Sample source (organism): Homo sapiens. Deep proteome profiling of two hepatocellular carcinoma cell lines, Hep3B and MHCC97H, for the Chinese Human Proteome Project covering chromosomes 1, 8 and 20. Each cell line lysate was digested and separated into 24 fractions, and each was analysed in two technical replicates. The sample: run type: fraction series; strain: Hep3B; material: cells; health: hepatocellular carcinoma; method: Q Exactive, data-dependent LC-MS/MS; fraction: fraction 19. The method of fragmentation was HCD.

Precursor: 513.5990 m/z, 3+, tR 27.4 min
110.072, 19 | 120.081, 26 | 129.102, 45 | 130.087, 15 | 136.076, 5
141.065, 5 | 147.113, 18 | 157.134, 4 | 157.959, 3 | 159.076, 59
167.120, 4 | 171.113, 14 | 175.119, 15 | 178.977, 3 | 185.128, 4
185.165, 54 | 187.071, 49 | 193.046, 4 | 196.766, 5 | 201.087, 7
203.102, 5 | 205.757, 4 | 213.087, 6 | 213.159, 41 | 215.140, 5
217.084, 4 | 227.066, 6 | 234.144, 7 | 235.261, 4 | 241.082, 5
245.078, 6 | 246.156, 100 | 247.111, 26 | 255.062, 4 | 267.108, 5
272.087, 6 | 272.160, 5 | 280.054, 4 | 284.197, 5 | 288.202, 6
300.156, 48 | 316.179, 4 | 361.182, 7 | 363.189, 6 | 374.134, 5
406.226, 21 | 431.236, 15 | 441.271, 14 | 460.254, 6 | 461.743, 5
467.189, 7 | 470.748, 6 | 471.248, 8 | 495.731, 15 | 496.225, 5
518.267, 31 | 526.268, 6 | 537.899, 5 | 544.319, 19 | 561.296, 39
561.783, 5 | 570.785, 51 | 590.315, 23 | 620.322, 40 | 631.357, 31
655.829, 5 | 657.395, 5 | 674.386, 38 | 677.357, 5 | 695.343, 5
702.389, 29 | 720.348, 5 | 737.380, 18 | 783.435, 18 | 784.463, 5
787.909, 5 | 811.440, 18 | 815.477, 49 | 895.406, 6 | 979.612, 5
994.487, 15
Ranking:
#1 DALVAEEHLTVDAR - very strong
Mods: none
Chemical formula: C65H107N19O24
Theoretical neutral mass: 1537.7736 Da
Protein's organism: Homo sapiens
Observed mass: 1537.775 Da
Ions assigned: 175.119 = y1, 246.156 = y2, 361.182 = y3, 460.254 = y4, 561.296 = y5, 674.386 = y6, 811.440 = y7, 406.226 = y7^2, 470.748 = y8^2, 570.785 = y10^2, 620.322 = y11^2, 187.071 = b2, 300.156 = b3, 461.743 = y8-H2O^2, 526.268 = y9-H2O^2, 561.783 = y10-H2O^2, 159.076 = a2, 272.160 = a3, 157.134 = AL-CO internal, 171.113 = VA internal, 185.128 = AL internal, 185.165 = LV-CO internal, 201.087 = AE internal, 213.159 = LV internal, 215.140 = LT internal, 267.108 = EH internal, 284.197 = ALV internal, 467.189 = AEEH internal, 110.072 = imm H, 471.248 = y8^2 M+1